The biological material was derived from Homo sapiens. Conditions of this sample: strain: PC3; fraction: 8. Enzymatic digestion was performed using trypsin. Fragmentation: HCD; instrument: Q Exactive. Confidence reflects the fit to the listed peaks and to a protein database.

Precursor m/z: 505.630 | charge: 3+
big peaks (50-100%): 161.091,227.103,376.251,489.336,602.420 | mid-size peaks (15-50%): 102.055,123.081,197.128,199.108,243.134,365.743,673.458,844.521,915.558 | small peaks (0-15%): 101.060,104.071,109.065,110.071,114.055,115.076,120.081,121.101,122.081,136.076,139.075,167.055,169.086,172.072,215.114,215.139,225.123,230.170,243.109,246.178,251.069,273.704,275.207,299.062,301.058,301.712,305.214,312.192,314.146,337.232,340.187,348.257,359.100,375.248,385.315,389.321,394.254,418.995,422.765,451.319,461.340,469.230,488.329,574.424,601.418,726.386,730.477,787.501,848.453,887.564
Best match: (tmtpro)-ALIAGGGAPEIEL
Confidence in the match: confident, 99%
Elemental formula: C62[13C]7H116N14[15N]2O21; Calculated mass: 1513.8676 Da; Bond coverage: 8 of 12; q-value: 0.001; Protein: T-complex protein 1 subunit delta (CCT4, P50991); Species: Homo sapiens; Precursor neutral mass: 1513.868 Da; Cleavage: one end was not made by the enzyme; Residues the ladder does not order: P9-L13
Fragment ions: imm(E) 102.055 | int GGG 172.072 | int PE-CO 199.108 | int PE 227.103 | int AGGG 243.109 | y2-H2O 243.134 | tag ion 305.214 | int PEI 340.187 | a1 348.257 | b1 376.251 | a2 461.340 | int PEIE 469.230 | b2 489.336 | a3 574.424 | b3 602.420 | b4 673.458 | b5 730.477 | b6 787.501 | b7 844.521 | a8 887.564 | b8 915.558